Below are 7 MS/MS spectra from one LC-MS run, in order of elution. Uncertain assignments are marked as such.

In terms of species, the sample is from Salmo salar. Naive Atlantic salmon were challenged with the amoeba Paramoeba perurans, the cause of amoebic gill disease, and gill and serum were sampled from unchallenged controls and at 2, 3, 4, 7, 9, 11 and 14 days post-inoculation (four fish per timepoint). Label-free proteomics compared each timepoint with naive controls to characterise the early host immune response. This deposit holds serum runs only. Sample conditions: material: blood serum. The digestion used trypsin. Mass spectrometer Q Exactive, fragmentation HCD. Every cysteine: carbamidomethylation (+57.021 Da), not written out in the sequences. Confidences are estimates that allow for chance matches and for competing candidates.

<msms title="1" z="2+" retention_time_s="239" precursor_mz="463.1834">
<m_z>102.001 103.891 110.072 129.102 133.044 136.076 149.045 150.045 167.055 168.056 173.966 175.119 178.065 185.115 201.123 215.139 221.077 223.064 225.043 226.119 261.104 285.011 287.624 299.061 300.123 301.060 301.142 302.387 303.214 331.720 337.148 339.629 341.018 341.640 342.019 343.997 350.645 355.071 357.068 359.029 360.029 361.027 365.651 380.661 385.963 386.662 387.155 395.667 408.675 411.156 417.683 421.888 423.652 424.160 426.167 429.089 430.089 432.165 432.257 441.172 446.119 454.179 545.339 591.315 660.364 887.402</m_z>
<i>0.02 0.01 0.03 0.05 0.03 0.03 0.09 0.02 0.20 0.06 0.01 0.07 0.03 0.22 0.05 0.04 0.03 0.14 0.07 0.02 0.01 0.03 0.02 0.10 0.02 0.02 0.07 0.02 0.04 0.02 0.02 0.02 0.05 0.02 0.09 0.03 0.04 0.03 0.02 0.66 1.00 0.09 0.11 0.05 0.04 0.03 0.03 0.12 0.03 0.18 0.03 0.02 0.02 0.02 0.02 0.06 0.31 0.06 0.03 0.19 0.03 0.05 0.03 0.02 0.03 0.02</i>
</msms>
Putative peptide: unassigned

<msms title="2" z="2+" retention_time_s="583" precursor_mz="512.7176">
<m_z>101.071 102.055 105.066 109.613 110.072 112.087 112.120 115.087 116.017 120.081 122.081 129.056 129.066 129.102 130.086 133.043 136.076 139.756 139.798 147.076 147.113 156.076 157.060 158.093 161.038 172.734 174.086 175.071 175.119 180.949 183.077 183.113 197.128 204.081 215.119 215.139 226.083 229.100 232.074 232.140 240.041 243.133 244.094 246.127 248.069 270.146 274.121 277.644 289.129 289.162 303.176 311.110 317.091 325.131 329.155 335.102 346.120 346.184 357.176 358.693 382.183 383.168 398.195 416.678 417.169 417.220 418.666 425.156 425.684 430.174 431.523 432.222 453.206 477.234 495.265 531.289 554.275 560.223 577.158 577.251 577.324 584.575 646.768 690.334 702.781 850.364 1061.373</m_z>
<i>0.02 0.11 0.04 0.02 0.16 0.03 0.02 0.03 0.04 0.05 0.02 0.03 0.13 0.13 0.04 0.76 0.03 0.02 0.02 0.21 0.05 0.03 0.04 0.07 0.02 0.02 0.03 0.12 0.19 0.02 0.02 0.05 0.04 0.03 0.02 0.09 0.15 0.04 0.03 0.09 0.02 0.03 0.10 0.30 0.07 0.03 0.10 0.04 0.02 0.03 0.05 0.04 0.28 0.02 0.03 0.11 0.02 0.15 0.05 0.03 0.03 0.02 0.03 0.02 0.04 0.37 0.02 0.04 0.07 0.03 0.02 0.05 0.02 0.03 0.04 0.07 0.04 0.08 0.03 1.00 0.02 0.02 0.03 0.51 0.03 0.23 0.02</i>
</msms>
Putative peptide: SSCHTGYGR
Posterior probability: 30%
Peaks accounted for: imm. H 110.072, imm. R-NH3 112.087, imm. C(cam) 133.043, imm. Y 136.076, a2 147.076, b2-H2O 157.060, y1-NH3 158.093, b2 175.071, y1 175.119, y2 232.140, b3-H2O 317.091, b3 335.102, y7-H2O++ 416.678, y7-NH3++ 417.169, y7++ 425.684, y6 690.334, y7 850.364

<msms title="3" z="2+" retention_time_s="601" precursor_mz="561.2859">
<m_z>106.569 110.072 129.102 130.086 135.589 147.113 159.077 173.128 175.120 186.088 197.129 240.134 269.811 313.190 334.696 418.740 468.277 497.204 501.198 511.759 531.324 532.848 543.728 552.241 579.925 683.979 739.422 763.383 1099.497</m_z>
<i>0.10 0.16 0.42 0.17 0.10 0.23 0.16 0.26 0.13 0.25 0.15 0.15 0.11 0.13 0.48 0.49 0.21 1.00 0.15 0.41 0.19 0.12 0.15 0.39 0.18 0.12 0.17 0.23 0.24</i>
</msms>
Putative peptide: no reliable match

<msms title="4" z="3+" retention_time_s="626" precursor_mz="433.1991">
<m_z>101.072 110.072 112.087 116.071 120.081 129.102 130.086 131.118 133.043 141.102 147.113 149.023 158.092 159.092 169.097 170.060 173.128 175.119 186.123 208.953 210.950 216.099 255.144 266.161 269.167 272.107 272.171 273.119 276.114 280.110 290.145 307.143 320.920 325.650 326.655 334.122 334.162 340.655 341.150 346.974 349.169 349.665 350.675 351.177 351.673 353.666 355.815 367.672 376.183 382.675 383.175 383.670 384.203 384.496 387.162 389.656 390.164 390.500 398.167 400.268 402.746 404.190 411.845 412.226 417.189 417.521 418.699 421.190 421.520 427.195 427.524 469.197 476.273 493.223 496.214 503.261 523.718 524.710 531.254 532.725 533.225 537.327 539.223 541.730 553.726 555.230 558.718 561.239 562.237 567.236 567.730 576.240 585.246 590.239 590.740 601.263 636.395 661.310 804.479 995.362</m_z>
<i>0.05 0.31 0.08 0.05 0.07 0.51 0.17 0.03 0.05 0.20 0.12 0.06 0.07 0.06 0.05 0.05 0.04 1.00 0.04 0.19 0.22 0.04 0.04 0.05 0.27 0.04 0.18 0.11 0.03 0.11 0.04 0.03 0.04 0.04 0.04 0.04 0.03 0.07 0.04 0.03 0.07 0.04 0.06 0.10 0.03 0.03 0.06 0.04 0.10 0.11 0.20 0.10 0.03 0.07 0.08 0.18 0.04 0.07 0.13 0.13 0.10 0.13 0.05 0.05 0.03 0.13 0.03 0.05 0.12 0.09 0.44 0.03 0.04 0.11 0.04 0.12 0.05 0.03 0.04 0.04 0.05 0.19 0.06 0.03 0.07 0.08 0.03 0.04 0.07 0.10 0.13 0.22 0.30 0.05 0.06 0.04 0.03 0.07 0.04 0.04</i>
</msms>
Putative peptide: not identified

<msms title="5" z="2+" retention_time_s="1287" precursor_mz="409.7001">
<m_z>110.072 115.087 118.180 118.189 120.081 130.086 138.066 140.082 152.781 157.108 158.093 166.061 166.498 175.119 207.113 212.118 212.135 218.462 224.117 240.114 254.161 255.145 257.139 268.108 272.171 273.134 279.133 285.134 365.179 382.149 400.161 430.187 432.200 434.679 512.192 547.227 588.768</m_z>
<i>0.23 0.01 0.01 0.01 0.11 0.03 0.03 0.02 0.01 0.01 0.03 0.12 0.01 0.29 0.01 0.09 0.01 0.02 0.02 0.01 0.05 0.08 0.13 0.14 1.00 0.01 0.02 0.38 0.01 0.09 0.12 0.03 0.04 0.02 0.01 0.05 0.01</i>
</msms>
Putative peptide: MSRGDPR
Posterior probability: 40%
Peaks accounted for: y1-H2O 157.108, y1-NH3 158.093, y1 175.119, y2-H2O 254.161, y2-NH3 255.145, y2 272.171, b4 432.200, b5 547.227

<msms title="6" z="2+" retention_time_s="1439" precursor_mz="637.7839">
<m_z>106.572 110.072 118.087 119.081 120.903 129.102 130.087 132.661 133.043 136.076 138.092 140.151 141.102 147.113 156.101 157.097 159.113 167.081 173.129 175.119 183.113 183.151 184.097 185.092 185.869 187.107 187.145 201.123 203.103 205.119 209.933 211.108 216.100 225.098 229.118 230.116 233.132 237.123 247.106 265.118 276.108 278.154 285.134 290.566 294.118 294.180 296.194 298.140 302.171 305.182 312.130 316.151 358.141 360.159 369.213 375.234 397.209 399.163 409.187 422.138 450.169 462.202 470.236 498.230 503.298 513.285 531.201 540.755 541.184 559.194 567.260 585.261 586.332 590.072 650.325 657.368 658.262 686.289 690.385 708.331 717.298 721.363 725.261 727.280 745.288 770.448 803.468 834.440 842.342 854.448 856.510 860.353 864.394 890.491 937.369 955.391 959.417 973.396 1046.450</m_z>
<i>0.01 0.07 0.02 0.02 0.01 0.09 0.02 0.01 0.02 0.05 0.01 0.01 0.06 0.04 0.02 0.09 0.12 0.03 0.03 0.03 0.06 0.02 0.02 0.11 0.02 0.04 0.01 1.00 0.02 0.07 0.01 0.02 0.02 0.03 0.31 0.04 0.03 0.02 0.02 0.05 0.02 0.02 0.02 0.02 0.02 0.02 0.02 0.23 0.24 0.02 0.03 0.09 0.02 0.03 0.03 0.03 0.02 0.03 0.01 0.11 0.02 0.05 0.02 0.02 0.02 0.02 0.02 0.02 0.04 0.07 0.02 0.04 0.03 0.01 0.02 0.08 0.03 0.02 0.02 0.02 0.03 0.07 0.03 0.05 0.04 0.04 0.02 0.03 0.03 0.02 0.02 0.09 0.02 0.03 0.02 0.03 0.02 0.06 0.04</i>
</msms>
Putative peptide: unidentified

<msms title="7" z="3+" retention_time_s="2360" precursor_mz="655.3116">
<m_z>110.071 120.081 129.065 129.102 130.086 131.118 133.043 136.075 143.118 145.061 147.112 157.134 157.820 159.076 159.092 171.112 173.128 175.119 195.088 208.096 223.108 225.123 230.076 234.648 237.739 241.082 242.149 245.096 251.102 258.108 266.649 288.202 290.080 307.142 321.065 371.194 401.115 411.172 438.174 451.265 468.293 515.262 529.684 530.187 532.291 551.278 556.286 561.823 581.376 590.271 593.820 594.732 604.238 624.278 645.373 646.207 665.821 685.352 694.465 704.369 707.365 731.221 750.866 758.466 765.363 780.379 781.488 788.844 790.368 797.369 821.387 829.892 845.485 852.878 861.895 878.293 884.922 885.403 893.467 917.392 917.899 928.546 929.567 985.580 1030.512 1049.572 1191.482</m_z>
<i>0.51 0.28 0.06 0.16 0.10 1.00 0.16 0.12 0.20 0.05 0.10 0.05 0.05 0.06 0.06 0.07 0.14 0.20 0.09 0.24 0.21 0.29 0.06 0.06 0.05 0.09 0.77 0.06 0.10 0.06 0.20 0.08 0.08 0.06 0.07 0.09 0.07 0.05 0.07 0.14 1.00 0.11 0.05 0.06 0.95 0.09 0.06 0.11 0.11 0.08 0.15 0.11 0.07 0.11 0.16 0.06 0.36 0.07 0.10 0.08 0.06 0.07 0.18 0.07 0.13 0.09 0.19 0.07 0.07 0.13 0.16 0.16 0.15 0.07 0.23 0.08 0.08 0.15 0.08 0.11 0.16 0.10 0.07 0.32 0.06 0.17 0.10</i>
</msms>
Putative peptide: LQECCSHGFSLIPM[Oxidation]LR
Posterior probability: 99%
Bonds covered: 10 of 15
Protein: Complement C4 (LOC106573398, A0ABM3EVL7)
Taxon: Salmo salar
Peaks accounted for: imm. H 110.071, imm. F 120.081, imm. C(cam) 133.043, y1 175.119, b2-NH3 225.123, y4-CH4SO++ 234.648, b2 242.149, y4++ 266.649, y2 288.202, b3 371.194, y4-CH4SO 468.293, y4-NH3 515.262, y4 532.291, y10-CH4SO++ 561.823, y5-CH4SO 581.376, y10++ 593.820, b10-H2O++ 594.732, y5 645.373, y6-CH4SO 694.465, y6 758.466, y7-CH4SO 781.488, y13++ 797.369, y14-CH4SO++ 829.892, y7 845.485, y14-H2O++ 852.878, y14++ 861.895, y9-CH4SO 985.580, y9 1049.572
Apparently also in the isolation window: VGISGNFDTNIGIGGDAHIRPGYCK (4+), giving y1 147.112, y2 307.142, y5 624.278, y6 780.379, b8 790.368, y7 893.467